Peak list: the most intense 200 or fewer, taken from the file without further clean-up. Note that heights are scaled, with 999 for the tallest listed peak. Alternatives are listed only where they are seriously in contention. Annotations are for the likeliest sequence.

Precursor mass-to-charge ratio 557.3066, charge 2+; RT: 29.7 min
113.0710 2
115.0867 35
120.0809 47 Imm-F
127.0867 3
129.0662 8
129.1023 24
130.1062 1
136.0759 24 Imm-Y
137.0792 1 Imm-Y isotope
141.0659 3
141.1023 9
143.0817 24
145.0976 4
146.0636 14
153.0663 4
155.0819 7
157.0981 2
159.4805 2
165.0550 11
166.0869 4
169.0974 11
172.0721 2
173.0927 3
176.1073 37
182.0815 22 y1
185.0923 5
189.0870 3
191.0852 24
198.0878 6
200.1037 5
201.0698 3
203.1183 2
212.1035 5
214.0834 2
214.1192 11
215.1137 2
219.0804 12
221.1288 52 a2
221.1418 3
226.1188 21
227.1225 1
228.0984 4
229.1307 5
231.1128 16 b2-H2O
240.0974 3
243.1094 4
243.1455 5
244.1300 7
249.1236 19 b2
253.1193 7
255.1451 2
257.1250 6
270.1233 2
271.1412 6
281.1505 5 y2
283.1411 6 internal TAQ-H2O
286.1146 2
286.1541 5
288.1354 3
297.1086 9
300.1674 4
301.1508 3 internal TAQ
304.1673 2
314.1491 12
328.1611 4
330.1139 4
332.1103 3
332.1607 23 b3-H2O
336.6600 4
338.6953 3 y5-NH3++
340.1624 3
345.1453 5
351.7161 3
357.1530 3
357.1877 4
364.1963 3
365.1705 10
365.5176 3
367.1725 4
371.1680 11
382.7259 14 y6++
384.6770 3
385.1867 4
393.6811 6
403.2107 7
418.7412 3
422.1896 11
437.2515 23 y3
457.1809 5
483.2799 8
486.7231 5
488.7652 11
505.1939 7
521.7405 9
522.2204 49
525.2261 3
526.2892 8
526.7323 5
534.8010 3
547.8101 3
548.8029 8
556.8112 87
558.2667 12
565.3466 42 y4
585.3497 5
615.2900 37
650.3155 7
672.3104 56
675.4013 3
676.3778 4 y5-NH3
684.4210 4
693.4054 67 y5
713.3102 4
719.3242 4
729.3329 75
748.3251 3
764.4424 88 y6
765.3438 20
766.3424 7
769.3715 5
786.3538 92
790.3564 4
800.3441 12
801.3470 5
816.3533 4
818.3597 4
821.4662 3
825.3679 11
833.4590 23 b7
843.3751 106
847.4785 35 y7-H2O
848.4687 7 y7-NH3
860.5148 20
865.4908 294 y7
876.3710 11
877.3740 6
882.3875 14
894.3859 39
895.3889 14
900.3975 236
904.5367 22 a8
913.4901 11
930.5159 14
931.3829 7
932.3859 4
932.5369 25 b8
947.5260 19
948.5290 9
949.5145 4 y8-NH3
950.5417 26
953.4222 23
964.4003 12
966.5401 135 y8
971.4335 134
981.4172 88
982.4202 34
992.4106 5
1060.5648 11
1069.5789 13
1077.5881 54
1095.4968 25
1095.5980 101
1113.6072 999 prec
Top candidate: FTTAQKRVY (almost certain)
Calculated mass: 1112.5978 Da
Explained intensity: 48%
Backbone bonds with an ion: 8 of 8
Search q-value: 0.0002
Protein: Regulator of G-protein signaling 2 (RGS2, P41220)
Location: 170-178
Protein's organism: Homo sapiens
Likely interfering peptide: MSEDKPQDY (2+), giving 219.0804 b2, 297.1086 y2, 522.2204 y4, 650.3155 y5, 765.3438 y6, 816.3533 b7, 894.3859 y7, 931.3829 b8, 981.4172 y8

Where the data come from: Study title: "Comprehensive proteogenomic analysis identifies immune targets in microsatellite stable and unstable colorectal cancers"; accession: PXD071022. Biological source: Homo sapiens. Conditions of this sample: material: primary tumor tissue (colon); clinical group: colorectal adenocarcinoma; extract: HLA class I peptides (W6/32 immunoprecipitation). Protease digestion: not performed. Which instrument? Orbitrap Ascend.